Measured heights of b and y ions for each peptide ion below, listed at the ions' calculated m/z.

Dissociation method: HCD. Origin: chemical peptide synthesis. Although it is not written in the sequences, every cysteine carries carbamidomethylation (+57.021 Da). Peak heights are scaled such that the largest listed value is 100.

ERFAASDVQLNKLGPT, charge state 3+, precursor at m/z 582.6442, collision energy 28
120.0655=2.0 [y1] 217.1183=26.0 [y2] 274.1397=11.0 [y3] 286.1510=3.0 [b2] 288.1505=2.0 [b5++]
331.6665=1.0 [b6++] 371.7265=6.0 [y7++] 387.2238=7.0 [y4] 389.1799=18.0 [b7++] 435.7558=6.0 [y8++]
438.7141=14.0 [b8++] 485.2900=2.0 [y9++] 502.7434=7.0 [b9++] 504.2565=5.0 [b4] 515.3188=13.0 [y5]
559.2855=4.0 [b10++] 575.2936=11.0 [b5] 629.3617=48.0 [y6] 662.3256=7.0 [b6] 736.8964=7.0 [b13++]
742.4457=45.0 [y7] 765.4072=13.0 [b14++] 777.3526=100.0 [b7] 870.5043=12.0 [y8] 876.4210=28.0 [b8]
1004.4796=18.0 [b9] 1117.5636=2.0 [b10] 1231.6066=1.0 [b11]

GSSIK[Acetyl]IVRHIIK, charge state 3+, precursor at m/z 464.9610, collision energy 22
145.0608=14.0 [b2] 147.1128=2.0 [y1] 260.1969=1.0 [y2] 383.2583=2.0 [y6++] 439.8004=4.0 [y7++]
524.8531=32.0 [y8++] 567.3431=2.0 [b10++] 581.3951=26.0 [y9++] 623.8851=2.0 [b11++] 624.9112=100.0 [y10++]

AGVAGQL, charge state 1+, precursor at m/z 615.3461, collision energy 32
129.0659=17.0 [b2] 228.1343=100.0 [b3] 260.1605=40.0 [y2] 299.1714=59.0 [b4] 317.1819=29.0 [y3]
356.1928=25.0 [b5] 388.2191=16.0 [y4] 484.2514=32.0 [b6]

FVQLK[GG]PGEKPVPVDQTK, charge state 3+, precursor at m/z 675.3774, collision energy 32
147.1128=6.0 [y1] 247.1441=24.0 [b2] 248.1605=10.0 [y2] 344.1872=9.0 [y6++] 375.2027=27.0 [b3]
376.2191=12.0 [y3] 442.2478=3.0 [y8++] 488.2867=6.0 [b4] 491.2460=13.0 [y4] 506.2953=3.0 [y9++]
590.3144=4.0 [y5] 647.8537=63.0 [y12++] 687.3672=100.0 [y6] 730.4246=5.0 [b5] 768.9227=40.0 [y13++]
786.4356=7.0 [y7] 825.4647=14.0 [y14++] 883.4883=58.0 [y8] 884.4988=17.0 [b7] 889.4940=17.0 [y15++]
939.0282=4.0 [y16++] 1011.5833=8.0 [y9] 1197.6473=6.0 [y11] 1294.7002=61.0 [y12]

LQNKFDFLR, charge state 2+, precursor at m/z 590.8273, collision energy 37
175.1190=51.0 [y1] 242.1499=39.0 [b2] 288.2030=10.0 [y2] 356.1928=4.0 [b3] 413.2345=8.0 [y6++]
435.2714=100.0 [y3] 470.2560=5.0 [y7++] 534.2853=3.0 [y8++] 550.2984=55.0 [y4] 631.3562=2.0 [b5]
697.3668=96.0 [y5] 825.4617=36.0 [y6] 939.5047=83.0 [y7] 1067.5632=5.0 [y8]

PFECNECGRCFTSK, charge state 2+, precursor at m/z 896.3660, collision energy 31
147.1128=27.0 [y1] 234.1448=75.0 [y2] 245.1284=100.0 [b2] 335.1925=51.0 [y3] 374.1711=82.0 [b3]
482.2609=14.0 [y4] 534.2017=31.0 [b4] 642.2916=23.0 [y5] 648.2446=14.0 [b5] 655.7392=19.0 [b10++]
709.7841=42.0 [y11++] 729.2734=22.0 [b11++] 774.3054=90.0 [y12++] 777.2872=31.0 [b6] 779.7972=35.0 [b12++]
798.3927=14.0 [y6] 823.3132=16.0 [b13++] 847.8396=98.0 [y13++] 855.4141=44.0 [y7] 937.3179=8.0 [b7]
1015.4448=69.0 [y8] 1144.4874=38.0 [y9] 1150.4404=22.0 [b9] 1258.5303=45.0 [y10] 1310.4711=8.0 [b10]
1418.5609=63.0 [y11] 1457.5396=19.0 [b11] 1547.6035=54.0 [y12] 1558.5872=15.0 [b12] 1645.6193=8.0 [b13]
1694.6720=10.0 [y13]

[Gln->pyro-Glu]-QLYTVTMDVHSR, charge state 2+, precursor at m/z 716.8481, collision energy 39
175.1190=28.0 [y1] 225.1234=7.0 [b2] 262.1510=23.0 [y2] 372.6765=3.0 [y6++] 388.1867=22.0 [b3]
399.2099=28.0 [y3] 423.2003=4.0 [y7++] 489.2344=34.0 [b4] 498.2783=94.0 [y4] 613.3052=35.0 [y5]
689.3505=3.0 [b6] 744.3458=35.0 [y6] 845.3934=100.0 [y7] 944.4619=31.0 [y8] 1045.5095=15.0 [y9]
1208.5729=2.0 [y10]

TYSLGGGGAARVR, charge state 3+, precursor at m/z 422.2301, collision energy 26
175.1190=3.0 [y1] 265.1183=16.0 [b2] 352.1503=3.0 [b3] 372.2172=5.0 [y8++] 400.7279=41.0 [y9++]
457.2700=18.0 [y10++] 500.7859=100.0 [y11++] 582.3176=5.0 [y12++]

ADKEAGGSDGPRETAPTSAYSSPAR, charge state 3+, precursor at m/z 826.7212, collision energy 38
175.1190=20.0 [y1] 187.0713=4.0 [b2] 315.1663=6.0 [b3] 343.2088=10.0 [y3] 430.2408=6.0 [y4]
444.2089=22.0 [b4] 515.2460=4.0 [b5] 517.2729=8.0 [y5] 680.3362=11.0 [y6] 751.3734=6.0 [y7]
795.8972=5.0 [y15++] 824.4079=100.0 [y16++] 838.4053=12.0 [y8] 864.3952=1.0 [b18++] 881.9214=1.0 [y17++]
925.4374=1.0 [y18++] 939.4531=7.0 [y9] 953.9481=5.0 [y19++] 982.4589=23.0 [y20++] 1017.9774=43.0 [y21++]
1036.5059=30.0 [y10] 1082.4987=21.0 [y22++] 1107.5430=11.0 [y11] 1208.5906=10.0 [y12] 1337.6332=7.0 [y13]

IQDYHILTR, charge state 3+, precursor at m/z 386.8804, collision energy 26
175.1190=18.9 [y1] 242.1499=8.1 [b2] 276.1666=21.6 [y2] 320.2005=81.1 [y5++] 329.1532=2.7 [b5++]
357.1768=5.4 [b3] 389.2507=89.2 [y3] 401.7321=48.7 [y6++] 459.2456=59.5 [y7++] 502.3347=100.0 [y4]
523.2749=37.8 [y8++] 639.3937=29.7 [y5] 657.2991=5.4 [b5] 802.4570=13.5 [y6] 917.4839=2.7 [y7]

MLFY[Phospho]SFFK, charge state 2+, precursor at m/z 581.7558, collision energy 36
147.1128=22.0 [y1] 245.1318=27.0 [b2] 294.1812=36.0 [y2] 441.2496=21.0 [y3] 459.6935=4.0 [y6++]
528.2817=35.0 [y4] 771.3113=48.0 [y5] 918.3798=100.0 [y6] 1031.4637=21.0 [y7]

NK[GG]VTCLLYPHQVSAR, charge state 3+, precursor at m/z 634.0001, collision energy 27
175.1190=12.0 [y1] 349.1906=23.0 [y6++] 357.1881=38.0 [b2] 397.7170=46.0 [y7++] 456.2565=24.0 [b3]
479.2487=29.0 [y8++] 535.7907=6.0 [y9++] 560.3151=14.0 [y5] 672.3481=15.0 [y11++] 697.3740=12.0 [y6]
722.8719=72.0 [y12++] 772.4061=83.0 [y13++] 794.4268=100.0 [y7] 830.4189=12.0 [b6] 943.5030=19.0 [b7]
957.4901=39.0 [y8] 1070.5741=15.0 [y9] 1106.5663=7.0 [b8] 1183.6582=7.0 [y10]